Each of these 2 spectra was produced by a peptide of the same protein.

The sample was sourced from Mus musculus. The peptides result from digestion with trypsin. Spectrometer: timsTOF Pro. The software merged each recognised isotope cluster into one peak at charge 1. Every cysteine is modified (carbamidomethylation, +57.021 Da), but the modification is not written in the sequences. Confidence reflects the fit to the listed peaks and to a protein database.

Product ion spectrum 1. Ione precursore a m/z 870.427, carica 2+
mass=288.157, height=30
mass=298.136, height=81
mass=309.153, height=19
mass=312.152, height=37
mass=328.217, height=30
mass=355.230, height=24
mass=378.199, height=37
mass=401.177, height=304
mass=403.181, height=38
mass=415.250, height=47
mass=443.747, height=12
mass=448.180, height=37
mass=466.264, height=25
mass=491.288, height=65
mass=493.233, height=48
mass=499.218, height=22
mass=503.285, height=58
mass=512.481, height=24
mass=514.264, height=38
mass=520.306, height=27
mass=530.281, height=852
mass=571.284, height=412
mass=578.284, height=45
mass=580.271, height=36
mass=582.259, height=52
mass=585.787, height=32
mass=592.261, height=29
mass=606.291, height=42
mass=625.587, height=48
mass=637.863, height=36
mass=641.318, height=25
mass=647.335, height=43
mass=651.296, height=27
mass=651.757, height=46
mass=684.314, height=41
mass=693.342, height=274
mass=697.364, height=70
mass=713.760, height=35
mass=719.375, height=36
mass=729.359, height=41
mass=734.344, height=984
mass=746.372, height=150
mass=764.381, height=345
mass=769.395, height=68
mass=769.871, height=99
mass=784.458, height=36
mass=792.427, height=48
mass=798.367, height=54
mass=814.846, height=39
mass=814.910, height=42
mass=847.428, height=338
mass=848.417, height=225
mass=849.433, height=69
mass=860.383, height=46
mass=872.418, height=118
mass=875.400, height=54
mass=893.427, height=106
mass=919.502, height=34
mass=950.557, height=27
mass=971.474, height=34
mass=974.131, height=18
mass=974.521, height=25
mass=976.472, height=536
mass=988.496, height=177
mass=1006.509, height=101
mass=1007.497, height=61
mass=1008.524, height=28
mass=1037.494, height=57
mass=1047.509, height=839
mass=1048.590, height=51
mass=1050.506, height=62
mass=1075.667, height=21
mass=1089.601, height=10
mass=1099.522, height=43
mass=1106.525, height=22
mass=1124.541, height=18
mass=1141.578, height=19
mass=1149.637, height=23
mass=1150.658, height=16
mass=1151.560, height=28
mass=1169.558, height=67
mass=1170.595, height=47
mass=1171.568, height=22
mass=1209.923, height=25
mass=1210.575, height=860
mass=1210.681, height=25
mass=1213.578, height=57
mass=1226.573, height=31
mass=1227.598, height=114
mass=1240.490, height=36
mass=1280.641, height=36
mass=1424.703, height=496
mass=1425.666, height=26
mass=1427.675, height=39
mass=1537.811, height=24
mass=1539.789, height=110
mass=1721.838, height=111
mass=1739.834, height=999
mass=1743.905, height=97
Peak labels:
| m/z | ion |
|---|---|
| 401.177 | y(4) |
| 514.264 | y(5) |
| 571.284 | y(6) |
| 734.344 | y(7) |
| 847.428 | y(8) |
| 976.472 | y(9) |
| 1047.509 | y(10) |
| 1210.575 | y(11) |
| 1424.703 | y(12) |
| 769.395 | y(13)(2+) |
| 530.281 | b(4) |
| 693.342 | b(5) |
| 764.381 | b(6) |
| 893.427 | b(7) |
| 1006.509 | b(8) |
| 1169.558 | b(9) |
| 298.136 | b(3)-18 |
| 746.372 | b(6)-18 |
| 988.496 | b(8)-18 |
| 1151.560 | b(9)-18 |
| 288.157 | a(3) |
| 1141.578 | a(9) |
| 378.199 | internal K(+86.04)Y |
| 491.288 | internal IK(+86.04)Y |
| 578.284 | internal K(+86.04)YAE |
Rank 1: DSIK(+86.04)YAEIYGISSAH
How sure: 0.90
Next best: none

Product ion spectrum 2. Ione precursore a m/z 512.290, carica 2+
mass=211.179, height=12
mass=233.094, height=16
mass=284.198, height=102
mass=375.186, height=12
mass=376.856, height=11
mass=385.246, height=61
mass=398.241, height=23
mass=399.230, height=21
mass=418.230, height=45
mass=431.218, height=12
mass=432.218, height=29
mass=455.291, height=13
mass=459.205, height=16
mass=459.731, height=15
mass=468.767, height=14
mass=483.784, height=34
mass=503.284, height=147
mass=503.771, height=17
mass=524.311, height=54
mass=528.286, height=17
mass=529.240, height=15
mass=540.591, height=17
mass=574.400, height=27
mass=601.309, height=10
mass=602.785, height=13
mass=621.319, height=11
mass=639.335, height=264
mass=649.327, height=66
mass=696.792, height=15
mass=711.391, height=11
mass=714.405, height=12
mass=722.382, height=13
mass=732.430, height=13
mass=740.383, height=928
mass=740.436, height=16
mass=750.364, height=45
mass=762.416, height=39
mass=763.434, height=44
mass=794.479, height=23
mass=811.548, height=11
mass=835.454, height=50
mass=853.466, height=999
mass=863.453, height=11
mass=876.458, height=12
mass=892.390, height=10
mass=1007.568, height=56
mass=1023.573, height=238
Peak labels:
| m/z | ion |
|---|---|
| 524.311 | y(3) |
| 639.335 | y(4) |
| 740.383 | y(5) |
| 853.466 | y(6) |
| 483.784 | y(7)(2+) |
| 284.198 | b(3) |
| 385.246 | b(4) |
| 714.405 | b(6) |
| 621.319 | y(4)-18 |
| 722.382 | y(5)-18 |
| 835.454 | y(6)-18 |
| 418.230 | y(6)-18(2+) |
| 503.284 | parent-18(2+) |
| 503.771 | parent-17(2+) |
| 1023.573 | parent |
| 431.218 | internal TDK(+86.04) |
Rank 1: GLLTDK(+86.04)YK
How sure: 0.85
Next best: another sequence or form (prob. 0.15)

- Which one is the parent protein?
  Alpha-aminoadipic semialdehyde synthase, mitochondrial (Aass, Q99K67).

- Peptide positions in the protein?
  GLLTDKYK (453-460), DSIKYAEIYGISSAH (704-718).

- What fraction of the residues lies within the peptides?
  Sequence coverage is 2% (23 of 926 residues).